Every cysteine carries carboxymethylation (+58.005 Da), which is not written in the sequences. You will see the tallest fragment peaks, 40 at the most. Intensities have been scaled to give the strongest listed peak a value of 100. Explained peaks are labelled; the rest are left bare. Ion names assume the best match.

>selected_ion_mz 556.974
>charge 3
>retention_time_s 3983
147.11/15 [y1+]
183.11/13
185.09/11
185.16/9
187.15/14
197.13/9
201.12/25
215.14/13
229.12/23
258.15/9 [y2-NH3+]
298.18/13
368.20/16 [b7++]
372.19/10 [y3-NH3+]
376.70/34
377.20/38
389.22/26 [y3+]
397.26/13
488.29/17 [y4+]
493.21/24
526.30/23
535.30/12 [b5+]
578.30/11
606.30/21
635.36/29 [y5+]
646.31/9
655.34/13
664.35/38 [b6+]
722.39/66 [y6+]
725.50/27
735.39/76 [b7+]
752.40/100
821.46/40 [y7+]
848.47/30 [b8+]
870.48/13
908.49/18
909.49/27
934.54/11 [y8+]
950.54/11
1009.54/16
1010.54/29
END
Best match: VHAVQEAIVSFVNQK
ID confidence: confident, 99%
Molecular formula: C75H121N21O22
Calculated mass: 1667.8995 Da
Share of listed intensity explained: 42%
Backbone bonds with an ion: 9 of 14
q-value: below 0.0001
Protein match: Gamma-parvin (Parvg, Q9ERD8)
Taxon: Mus musculus
Neutral mass: 1667.900 Da
Residues the ladder does not order: V1-Q5, N13-Q14

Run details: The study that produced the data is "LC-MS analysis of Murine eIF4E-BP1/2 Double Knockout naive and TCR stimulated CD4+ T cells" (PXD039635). The biological source of the sample is Mus musculus. Sample conditions: material: CD4+ T cells. Peptides were produced with trypsin as the protease. MS instrument: Orbitrap Fusion.